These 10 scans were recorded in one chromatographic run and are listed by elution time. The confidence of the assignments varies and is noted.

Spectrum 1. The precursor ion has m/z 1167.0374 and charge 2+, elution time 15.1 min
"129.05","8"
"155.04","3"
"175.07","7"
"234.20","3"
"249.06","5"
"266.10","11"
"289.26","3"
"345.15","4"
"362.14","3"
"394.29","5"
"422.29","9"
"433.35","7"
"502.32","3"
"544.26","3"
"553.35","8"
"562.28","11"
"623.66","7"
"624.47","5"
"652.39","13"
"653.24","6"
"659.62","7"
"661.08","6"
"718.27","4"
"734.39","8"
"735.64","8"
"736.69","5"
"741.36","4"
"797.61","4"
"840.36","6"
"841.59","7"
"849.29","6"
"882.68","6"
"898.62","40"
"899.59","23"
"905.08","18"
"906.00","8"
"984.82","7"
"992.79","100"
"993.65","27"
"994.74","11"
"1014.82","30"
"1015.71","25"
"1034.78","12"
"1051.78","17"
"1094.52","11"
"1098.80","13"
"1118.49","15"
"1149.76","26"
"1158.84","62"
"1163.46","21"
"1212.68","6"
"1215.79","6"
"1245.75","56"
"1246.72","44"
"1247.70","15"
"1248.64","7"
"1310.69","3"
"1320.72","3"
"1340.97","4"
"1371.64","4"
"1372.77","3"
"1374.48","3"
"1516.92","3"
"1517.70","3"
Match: HQGVMVGMGQKD[Dehydrated]SYVGDEAQSK
Certainty: about even
Other possibilities: HQGVMVGMGQKDS[Dehydrated]YVGDEAQSK [less likely]; HQGVMVGMGQKDSYVGD[Dehydrated]EAQSK [less likely]
Peak labels, assuming the first:
mz,ion
1163.46,y11-NH3
652.39,b6
1098.80,y21++
1034.78,y20++
562.28,y5
266.10,b2
422.29,b4
553.35,b5
734.39,y7
433.35,y4
841.59,y16++
840.36,b8
653.24,b6 isotope
394.29,a4
249.06,b2-NH3
345.15,y3-NH3
544.26,y5-H2O
1320.72,b13-NH3
362.14,y3
234.20,y2

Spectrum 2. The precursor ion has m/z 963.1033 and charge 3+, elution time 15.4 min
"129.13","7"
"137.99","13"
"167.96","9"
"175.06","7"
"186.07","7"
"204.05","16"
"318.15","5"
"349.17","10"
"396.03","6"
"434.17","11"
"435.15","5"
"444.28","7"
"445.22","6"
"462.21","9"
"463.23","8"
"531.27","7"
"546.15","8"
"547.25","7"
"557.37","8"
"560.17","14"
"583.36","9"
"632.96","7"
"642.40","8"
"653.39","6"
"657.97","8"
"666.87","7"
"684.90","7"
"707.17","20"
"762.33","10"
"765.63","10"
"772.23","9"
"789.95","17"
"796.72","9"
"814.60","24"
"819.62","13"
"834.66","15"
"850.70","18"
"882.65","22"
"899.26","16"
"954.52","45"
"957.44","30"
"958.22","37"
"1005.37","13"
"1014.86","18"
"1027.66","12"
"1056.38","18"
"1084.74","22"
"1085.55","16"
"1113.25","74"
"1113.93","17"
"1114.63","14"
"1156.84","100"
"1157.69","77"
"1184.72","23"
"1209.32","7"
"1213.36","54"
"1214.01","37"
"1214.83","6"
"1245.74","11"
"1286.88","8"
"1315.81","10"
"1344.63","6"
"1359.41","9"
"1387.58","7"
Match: IGSGFLSGGGGPSSSGGSGSGGSSGSASGGSGGGRR at M+1
Certainty: highly likely
Other possibilities: nothing close
Bond coverage: 11 of 35 | Protein: Zinc finger protein 281 (Znf281, Q99LI5) | Species: Mus musculus | Order taken from the database: G2-G4, G11-G16, G17-S24, G25-A27, S28-R35
Peak labels:
mz,ion
1156.84,y30++
1113.25,y29++
1213.36,y31++
1084.74,y28++
1056.38,y27++ or b13-H2O
1005.37,y12
1027.66,y26++
434.17,a5
462.21,b5
557.37,b6-H2O
1286.88,y32++
175.06,y1
1387.58,y35++
444.28,b5-H2O
396.03,y9++
653.39,b16++
1344.63,b17-H2O

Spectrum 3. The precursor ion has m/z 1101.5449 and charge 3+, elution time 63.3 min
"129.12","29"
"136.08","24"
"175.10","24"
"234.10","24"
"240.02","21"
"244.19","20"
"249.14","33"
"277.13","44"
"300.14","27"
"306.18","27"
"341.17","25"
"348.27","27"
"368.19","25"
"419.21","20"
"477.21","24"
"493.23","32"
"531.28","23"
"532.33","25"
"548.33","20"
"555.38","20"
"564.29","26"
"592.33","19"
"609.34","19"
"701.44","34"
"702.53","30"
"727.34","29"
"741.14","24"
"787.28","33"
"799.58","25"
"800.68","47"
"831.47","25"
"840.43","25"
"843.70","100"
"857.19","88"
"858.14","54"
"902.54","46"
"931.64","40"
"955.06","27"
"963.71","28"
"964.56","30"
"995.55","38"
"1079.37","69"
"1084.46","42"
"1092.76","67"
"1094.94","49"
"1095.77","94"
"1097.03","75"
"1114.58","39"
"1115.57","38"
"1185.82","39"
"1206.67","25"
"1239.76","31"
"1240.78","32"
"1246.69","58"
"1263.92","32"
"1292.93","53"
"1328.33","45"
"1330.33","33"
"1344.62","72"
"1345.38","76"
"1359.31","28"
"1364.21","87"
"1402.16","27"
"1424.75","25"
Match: YLAEVAAGDDKKGIVDQ[Deamidated]SQQAYQEAFEISK
Certainty: less likely
Other possibilities: YLAEVAAGDDKKGIVDQSQQAYQEAFEISK at M+1 [less likely]; YLAEVAAGDDKKGIVDQSQ[Deamidated]QAYQEAFEISK [less likely]
Peak labels, assuming the first:
mz,ion
843.70,y22+++
1095.77,p-H2O+++
1364.21,y25++
1292.93,y23++
1094.94,b21++
277.13,b2
931.64,b18++
1185.82,y10
1114.58,y9
995.55,b19++
249.14,a2
1240.78,b23++
129.12,y1-H2O
348.27,b3
1424.75,y12-NH3
234.10,y2
136.08,Y immonium
477.21,b4
548.33,a5
592.33,b17+++

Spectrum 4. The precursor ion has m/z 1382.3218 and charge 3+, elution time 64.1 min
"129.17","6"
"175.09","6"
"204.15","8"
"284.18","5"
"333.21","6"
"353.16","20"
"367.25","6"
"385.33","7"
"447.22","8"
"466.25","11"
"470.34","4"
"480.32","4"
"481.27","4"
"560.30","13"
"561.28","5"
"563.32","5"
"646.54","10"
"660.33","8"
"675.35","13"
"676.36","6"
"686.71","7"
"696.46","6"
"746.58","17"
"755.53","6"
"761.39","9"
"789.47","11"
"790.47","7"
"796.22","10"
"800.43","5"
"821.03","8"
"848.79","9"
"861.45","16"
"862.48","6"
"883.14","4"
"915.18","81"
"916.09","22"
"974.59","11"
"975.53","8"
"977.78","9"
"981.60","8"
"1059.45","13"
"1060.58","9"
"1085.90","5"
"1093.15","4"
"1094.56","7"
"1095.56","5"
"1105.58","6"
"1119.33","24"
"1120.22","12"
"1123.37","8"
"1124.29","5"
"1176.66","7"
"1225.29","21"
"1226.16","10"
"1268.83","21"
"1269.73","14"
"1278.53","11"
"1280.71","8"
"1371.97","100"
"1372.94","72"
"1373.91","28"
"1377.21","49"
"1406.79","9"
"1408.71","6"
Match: TNHIGHTGYLNTVTVSPDGSLCASGGKDGQAMLWDLNEGK at M+1
Certainty: highly likely
Other possibilities: nothing close
Bond coverage: 19 of 39 | Protein: Small ribosomal subunit protein RACK1 (Rack1, P68040) | Species: Mus musculus | Order taken from the database: T1-H3, G5-H6, G8-Y9, N11-V13, P17-D18, G19-A31, G39-K40
Peak labels:
mz,ion
1119.33,y22++
1268.83,y25++
1225.29,y24++
353.16,b3
746.58,y22+++ or b14-H2O++
861.45,y7
560.30,y5
675.35,y6
974.59,y8
466.25,b4
761.39,b7
848.79,b16++
447.22,y4
660.33,b6
204.15,y2
975.53,y8 isotope
981.60,b9
1094.56,b10
1105.58,y9
676.36,y6 isotope
755.53,b14++
129.17,y1-H2O
862.48,y7 isotope
333.21,y3
1408.71,b13
561.28,y5 isotope
1095.56,b10 isotope
800.43,b8-H2O

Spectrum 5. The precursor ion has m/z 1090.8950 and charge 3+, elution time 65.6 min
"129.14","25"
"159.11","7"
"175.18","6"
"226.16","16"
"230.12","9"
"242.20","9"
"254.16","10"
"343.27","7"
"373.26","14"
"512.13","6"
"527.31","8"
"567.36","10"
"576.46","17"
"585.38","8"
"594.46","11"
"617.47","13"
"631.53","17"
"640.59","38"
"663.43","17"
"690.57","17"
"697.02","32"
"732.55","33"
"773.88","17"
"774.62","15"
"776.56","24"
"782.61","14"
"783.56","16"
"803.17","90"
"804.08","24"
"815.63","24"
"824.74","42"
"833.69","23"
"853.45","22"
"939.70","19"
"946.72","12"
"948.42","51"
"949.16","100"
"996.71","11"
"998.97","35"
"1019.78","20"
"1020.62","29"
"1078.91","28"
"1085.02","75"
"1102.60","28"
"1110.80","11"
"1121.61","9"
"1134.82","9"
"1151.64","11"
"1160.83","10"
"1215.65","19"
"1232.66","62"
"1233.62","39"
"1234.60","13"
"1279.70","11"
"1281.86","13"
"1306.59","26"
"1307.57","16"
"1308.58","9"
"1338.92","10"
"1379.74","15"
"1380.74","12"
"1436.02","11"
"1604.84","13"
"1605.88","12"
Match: GTLKGHNGWVTQIATTPQFPDMILSASRDK at M+1
Certainty: more likely than not
Other possibilities: nothing close
Peak labels:
mz,ion
803.17,y14++
1085.02,p-H2O+++
1232.66,y11
824.74,b16-H2O++
1233.62,y11 isotope
640.59,b12++
732.55,b14++
697.02,b13++
1020.62,y9
129.14,y1-H2O
776.56,y7
833.69,b16++
853.45,y15++
1019.78,b19++
1215.65,y11-NH3
939.70,y17++
690.57,y12++ or b7-H2O
663.43,y6
773.88,y21+++ or b15-H2O++
1379.74,y12
1281.86,y23++
1604.84,y14
1380.74,y12 isotope
1605.88,y14 isotope
1151.64,b11
1436.02,y26++
1279.70,b12
594.46,b6
1110.80,y20++
254.16,b3-H2O
1338.92,y24++ or b25-H2O++

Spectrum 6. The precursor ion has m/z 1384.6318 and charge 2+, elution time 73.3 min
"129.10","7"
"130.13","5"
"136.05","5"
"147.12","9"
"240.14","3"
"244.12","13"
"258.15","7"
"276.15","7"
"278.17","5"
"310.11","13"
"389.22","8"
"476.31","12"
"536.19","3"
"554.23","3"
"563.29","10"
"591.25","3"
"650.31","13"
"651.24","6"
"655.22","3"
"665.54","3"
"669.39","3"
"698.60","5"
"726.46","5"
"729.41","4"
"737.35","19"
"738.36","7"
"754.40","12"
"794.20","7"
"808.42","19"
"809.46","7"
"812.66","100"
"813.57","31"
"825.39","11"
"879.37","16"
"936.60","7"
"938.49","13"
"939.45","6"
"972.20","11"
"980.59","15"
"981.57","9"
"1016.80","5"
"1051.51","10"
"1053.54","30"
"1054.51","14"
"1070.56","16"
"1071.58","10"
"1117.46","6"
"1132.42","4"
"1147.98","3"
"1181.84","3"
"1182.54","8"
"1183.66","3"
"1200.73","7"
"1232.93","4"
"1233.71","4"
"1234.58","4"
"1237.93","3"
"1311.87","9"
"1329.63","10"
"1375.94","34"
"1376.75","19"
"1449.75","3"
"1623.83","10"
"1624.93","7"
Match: unassigned

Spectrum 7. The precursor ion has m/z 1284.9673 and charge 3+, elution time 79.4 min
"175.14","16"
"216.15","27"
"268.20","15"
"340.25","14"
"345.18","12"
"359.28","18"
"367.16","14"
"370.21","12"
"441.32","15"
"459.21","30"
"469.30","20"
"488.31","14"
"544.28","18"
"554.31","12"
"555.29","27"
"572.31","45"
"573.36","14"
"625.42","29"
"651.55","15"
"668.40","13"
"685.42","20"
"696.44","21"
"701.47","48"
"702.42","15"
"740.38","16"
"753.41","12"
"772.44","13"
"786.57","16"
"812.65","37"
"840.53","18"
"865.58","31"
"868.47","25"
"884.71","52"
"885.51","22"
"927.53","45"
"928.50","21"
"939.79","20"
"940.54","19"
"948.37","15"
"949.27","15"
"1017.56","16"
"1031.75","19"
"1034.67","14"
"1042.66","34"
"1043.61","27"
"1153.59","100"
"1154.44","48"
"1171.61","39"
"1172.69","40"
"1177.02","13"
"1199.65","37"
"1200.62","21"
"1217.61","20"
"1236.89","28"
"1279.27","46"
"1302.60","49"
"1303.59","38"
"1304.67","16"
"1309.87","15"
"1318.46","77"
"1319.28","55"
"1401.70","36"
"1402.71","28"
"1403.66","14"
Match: SQENILQGFSLPNKEGVDQPVAVVMEDSSQHEALR at M+1
Certainty: about even
Other possibilities: SQENILQGFSLPN[Deamidated]KEGVDQPVAVVMEDSSQHEALR [less likely]; SQENILQGFSLPNKEGVDQ[Deamidated]PVAVVMEDSSQHEALR [less likely]
Peak labels, assuming the first:
mz,ion
1153.59,y10-H2O
1318.46,y24++
884.71,y16++
1302.60,y11
1154.44,y10-H2O isotope
701.47,y12++
572.31,b5
927.53,y8
1171.61,y10
1303.59,y11 isotope
1199.65,b11-H2O
1401.70,y12
1042.66,y9
459.21,b4
625.42,y5
1402.71,y12 isotope
1043.61,y9 isotope
216.15,b2
555.29,b5-NH3
928.50,y8 isotope
685.42,b6
1217.61,b11
544.28,a5
840.53,y7
359.28,y3
1017.56,b9
175.14,y1
786.57,y14++
948.37,y17++
441.32,b4-H2O
573.36,b5 isotope
488.31,y4
668.40,b6-NH3
1177.02,b22++
753.41,y6
554.31,b5-H2O
345.18,b3

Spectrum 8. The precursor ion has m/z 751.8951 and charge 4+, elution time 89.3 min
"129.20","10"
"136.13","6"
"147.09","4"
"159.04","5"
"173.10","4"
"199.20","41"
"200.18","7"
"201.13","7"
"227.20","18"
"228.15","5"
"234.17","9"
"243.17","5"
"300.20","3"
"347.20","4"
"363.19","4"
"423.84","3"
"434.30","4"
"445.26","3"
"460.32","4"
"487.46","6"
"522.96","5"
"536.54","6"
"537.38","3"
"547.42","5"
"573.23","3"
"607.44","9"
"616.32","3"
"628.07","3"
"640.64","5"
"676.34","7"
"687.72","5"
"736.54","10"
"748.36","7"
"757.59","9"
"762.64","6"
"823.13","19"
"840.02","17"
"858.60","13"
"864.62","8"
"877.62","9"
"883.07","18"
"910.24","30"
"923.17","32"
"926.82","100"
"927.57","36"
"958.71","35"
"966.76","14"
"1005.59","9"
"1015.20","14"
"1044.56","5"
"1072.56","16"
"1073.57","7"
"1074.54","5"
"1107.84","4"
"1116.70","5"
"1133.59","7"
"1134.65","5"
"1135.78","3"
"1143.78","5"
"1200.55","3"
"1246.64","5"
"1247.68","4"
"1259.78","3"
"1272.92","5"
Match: LIMSERDQVISELDKLQTEVELAESK at M+1
Certainty: almost certain
Other possibilities: nothing close
Bond coverage: 15 of 25 | Protein: Disks large homolog 5 (Dlg5, E9Q9R9) | Species: Mus musculus | Order taken from the database: E5-Q8, S11-K15, T18-V20
Peak labels:
mz,ion
926.82,y24+++
199.20,a2
910.24,y16++
227.20,b2
883.07,y23+++
1072.56,b9
966.76,y17++
736.54,y13-H2O++
129.20,y1-H2O
1005.59,y9
234.17,y2
607.44,y16+++
757.59,y7-H2O or b13++
1073.57,b9 isotope
1133.59,y10
676.34,y6
487.46,b8++
1134.65,y10 isotope
547.42,y5
1246.64,y11
1247.68,y11 isotope
434.30,y4
147.09,y1
363.19,y3
445.26,b4

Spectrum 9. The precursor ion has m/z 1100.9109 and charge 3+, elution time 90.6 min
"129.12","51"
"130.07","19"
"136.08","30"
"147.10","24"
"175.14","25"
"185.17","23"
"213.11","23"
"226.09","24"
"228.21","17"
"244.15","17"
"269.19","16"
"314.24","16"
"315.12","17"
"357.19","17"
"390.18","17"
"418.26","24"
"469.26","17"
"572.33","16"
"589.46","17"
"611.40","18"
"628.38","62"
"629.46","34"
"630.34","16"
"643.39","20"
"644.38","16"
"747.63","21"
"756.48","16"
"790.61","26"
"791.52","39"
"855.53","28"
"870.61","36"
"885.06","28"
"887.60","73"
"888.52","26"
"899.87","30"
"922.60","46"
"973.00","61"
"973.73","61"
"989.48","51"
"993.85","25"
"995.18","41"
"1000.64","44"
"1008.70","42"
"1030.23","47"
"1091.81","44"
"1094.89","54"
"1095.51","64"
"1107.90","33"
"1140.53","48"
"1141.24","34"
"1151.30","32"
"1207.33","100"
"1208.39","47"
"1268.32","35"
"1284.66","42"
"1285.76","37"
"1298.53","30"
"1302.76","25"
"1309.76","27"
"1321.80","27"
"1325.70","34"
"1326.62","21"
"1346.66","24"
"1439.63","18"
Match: VLGNPKSDEMNVKVLDFEHFLPMLQTVAK at M+1
Certainty: less likely
Other possibilities: VLGNPKSDEMN[Deamidated]VKVLDFEHFLPMLQTVAK [less likely]; VLGN[Deamidated]PKSDEMNVKVLDFEHFLPMLQTVAK [less likely]
Peak labels, assuming the first:
mz,ion
1207.33,b21++
887.60,y8
973.00,y25+++
1094.89,p-H2O+++
129.12,y1-H2O
1030.23,y27+++
922.60,b9-H2O
1000.64,y9
1008.70,y17++ or b18++
1284.66,y11 or b12
870.61,b16++
888.52,y8 isotope
790.61,y7
1302.76,y22++
1346.66,y23++
147.10,y1
418.26,y4
185.17,a2
213.11,b2
747.63,b14-H2O++
756.48,b14++

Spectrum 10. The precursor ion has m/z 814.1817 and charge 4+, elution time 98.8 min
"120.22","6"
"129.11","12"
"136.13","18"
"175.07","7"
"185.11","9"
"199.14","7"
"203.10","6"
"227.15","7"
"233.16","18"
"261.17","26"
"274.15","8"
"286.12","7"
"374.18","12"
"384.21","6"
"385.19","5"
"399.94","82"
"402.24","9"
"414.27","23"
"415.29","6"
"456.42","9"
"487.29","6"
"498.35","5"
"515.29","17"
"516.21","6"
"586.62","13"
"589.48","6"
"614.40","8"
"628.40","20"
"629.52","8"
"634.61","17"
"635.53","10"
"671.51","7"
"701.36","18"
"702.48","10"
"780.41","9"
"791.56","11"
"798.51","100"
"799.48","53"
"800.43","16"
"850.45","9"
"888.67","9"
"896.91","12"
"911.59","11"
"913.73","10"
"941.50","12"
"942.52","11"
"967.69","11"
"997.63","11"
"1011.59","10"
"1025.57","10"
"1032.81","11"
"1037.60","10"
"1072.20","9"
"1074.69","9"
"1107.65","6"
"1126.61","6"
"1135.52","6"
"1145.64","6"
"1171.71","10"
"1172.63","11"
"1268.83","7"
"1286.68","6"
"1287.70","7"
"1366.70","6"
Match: MAAQIIGNM[Oxidation]YSLTDQKDLAPYLPSVTPGLK at M+2
Certainty: more likely than not
Other possibilities: MAAQIIGN[Deamidated]M[Oxidation]YSLTDQKDLAPYLPSVTPGLK at M+1 [less likely]
Protein: Stalled ribosome sensor GCN1 (Gcn1, E9PVA8) | Species: Mus musculus
Peak labels, assuming the first:
mz,ion
798.51,y8
399.94,y8++
414.27,y4
628.40,b6
701.36,y7
136.13,Y immonium
515.29,b5 or y5
586.62,y11++
374.18,a4
129.11,y1-H2O
911.59,y9
1171.71,y11
702.48,y7 isotope
1072.20,y20++
1074.69,y10
402.24,b4
185.11,b2-H2O
456.42,y9++
780.41,y8-H2O
614.40,y6
274.15,b3
629.52,b6 isotope
175.07,a2
487.29,a5
415.29,y4 isotope
203.10,b2
384.21,b4-H2O

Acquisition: Derived from Mus musculus. Sample details: strain: TX1072 female embryonic stem cell line or derived clone; material: embryonic stem cell nuclear extract; extract: anti-FLAG immunoprecipitation, on-bead digest. The proteins underwent trypsin digestion. MS2 spectra: HCD, acquired on Orbitrap Fusion. MS2 resolution: low (0.5 m/z tolerance).